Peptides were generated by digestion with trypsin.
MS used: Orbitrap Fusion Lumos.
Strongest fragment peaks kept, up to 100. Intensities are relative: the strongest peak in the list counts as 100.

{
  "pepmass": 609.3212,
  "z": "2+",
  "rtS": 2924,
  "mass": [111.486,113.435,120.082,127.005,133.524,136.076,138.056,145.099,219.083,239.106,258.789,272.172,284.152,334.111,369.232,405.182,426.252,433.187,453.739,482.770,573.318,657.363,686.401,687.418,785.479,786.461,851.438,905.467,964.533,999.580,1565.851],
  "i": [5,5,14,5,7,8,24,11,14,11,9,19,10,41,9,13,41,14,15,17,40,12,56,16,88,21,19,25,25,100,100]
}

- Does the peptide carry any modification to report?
  Yes. What should be reported: oxidation on M2.

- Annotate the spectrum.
  y9 at 999.58, y7 at 785.48, y6 at 686.40, y4 at 426.25, b3 at 334.11, y5 at 573.32, y2 at 272.17, b4 at 433.19, b2 at 219.08, immonium F at 120.08, y3 at 369.23

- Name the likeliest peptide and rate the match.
  AM[+15.9949]DVVLFGPPR
Posterior probability: 99%